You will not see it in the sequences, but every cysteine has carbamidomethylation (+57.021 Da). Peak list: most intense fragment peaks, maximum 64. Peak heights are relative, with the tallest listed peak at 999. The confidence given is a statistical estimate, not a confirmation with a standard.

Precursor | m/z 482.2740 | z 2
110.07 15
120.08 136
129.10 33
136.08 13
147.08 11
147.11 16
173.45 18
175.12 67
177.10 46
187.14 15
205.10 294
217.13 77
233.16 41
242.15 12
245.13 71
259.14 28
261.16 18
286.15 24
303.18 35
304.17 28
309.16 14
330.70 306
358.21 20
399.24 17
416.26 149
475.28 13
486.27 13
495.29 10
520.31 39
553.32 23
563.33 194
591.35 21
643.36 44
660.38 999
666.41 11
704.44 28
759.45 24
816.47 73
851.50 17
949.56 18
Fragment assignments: y5 660.38, y5²⁺ 330.70, b2 205.10, y4 563.33, y3 416.26, Imm-F 120.08, int(PF-CO) 217.13, y7 816.47, int(PF) 245.13, y1 175.12, a2 177.10, b6-H2O 643.36, int(FI-CO) 233.16, y2 303.18, b3 304.17, y6 759.45, int(PFI) 358.21, int(FI) 261.16, y3-NH3 399.24, int(PFIQ) 486.27, int(IQ) 242.15
Ranking:
* FGVPFIQR - firm
Mods: none
Theoretical neutral mass: 962.5338 Da
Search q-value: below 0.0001
Source protein: Nucleoside triphosphate pyrophosphatase (SMUL_2306, A0AA86ANB6)

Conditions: The study's record names Sulfurospirillum multivorans and Sulfurospirillum cavolei NBRC 109482. Sample details: material: cells; extract: crude extract, short SDS gel cleanup. The protease used was trypsin. Precursors were fragmented using HCD; instrument: Orbitrap Fusion.